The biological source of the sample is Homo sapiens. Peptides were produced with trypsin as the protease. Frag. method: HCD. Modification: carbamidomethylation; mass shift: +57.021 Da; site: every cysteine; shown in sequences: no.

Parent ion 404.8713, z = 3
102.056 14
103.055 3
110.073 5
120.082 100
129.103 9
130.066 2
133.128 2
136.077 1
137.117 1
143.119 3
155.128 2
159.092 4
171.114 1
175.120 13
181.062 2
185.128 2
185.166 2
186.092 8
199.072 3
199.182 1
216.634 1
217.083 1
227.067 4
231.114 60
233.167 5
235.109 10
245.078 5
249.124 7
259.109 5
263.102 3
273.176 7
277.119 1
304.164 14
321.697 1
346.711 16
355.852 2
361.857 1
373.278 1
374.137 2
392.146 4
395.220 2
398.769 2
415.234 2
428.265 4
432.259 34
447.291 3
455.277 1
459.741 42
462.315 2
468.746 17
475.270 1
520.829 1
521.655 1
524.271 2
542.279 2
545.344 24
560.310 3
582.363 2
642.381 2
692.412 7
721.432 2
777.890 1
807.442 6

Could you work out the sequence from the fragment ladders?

With m/z 404.8713 and charge 3+, the precursor has a neutral mass of 1211.592 Da.

Stepping through the y ions from the C-terminus, beginning from water plus a proton (19.018):
y1 175.120: +156.102 = R
y2 304.164: +129.044 = E
y3 432.259: +128.095 = K
y4 545.344: +113.085 = L/I
y5 692.412: +147.068 = F
y6 807.442: +115.030 = D
Delta (MH+ - last y): 405.16 = residues not identified by this step

These singly charged ions give only part of the sequence: (405.16 Da)DFLKER. L = Leu or Ile.

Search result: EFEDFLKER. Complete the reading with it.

405.16 Da is EFE, whose residues add up to 405.154.
The whole peptide comes to 1211.582 Da, against 1211.592 measured.

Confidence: firm, 99%
Fragment matches:
175.120  y1+
304.164  y2+
432.259  y3+
216.634  y3++
545.344  y4+
273.176  y4++
692.412  y5+
346.711  y5++
807.442  y6+
468.746  y7++
542.279  y8++
361.857  y8+++
277.119  b2+
415.234  y3-NH3+
395.220  y6-H2O++
459.741  y7-H2O++
259.109  b2-H2O+
102.056  a1+
249.124  a2+
217.083  internal ED-CO
227.067  internal ED-H2O
235.109  internal DF-CO
245.078  internal ED
263.102  internal DF
374.137  internal FED-H2O
392.146  internal FED
120.082  imm(F)